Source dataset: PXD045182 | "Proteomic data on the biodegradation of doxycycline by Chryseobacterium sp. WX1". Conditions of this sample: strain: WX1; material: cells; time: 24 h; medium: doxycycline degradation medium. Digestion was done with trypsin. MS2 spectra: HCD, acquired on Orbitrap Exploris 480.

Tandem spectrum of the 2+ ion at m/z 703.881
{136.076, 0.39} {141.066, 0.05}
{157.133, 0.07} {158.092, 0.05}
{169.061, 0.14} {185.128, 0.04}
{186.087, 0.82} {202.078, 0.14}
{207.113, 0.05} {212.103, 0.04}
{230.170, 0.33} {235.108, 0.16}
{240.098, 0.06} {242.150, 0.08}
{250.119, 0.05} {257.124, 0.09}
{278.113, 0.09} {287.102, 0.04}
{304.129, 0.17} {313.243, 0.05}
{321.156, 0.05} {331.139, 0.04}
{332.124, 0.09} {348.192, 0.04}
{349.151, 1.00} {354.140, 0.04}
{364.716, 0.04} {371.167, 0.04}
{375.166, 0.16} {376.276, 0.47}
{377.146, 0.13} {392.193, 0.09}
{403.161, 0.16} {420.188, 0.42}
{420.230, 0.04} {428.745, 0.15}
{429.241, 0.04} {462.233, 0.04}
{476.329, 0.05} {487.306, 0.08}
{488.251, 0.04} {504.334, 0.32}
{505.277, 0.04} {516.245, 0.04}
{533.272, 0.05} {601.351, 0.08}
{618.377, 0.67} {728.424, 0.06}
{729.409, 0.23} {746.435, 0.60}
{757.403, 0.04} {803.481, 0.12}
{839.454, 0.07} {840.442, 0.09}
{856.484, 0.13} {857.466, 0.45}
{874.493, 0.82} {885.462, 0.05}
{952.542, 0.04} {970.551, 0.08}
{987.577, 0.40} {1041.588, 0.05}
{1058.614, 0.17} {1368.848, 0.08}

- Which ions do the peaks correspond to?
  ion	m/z
y1	376.276
y2	504.334
y3	618.377
y4	746.435
y5	874.493
y6	987.577
y7	1058.614
b2	186.087
b3	349.151
b4	420.188
b5	533.272
y2-NH3	487.306
y3-NH3	601.351
y4-H2O	728.424
y4-NH3	729.409
y5-NH3	857.466
y5-NH3++	429.241
y6-NH3	970.551
y7-NH3	1041.588
b2-NH3	169.061
b3-H2O	331.139
b3-NH3	332.124
b4-NH3	403.161
b5-NH3	516.245
a2	158.092
a3	321.156
a4	392.193
a5	505.277
int. AI-CO	157.133
int. AI	185.128
int. YA-CO	207.113
int. YA	235.108
int. IQ	242.150
int. NY-CO	250.119
int. QQ	257.124
int. NY	278.113
int. YAI	348.192
int. QQN	371.167
int. NYAI	462.233
Y immonium	136.076
intact tag	230.170

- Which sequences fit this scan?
  ANYAIQQNQK(+229.16)
Estimated probability: 0.99

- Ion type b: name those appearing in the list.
  b2, b3, b4 and b5.

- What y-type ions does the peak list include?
  y1, y2, y3, y4, y5, y6 and y7.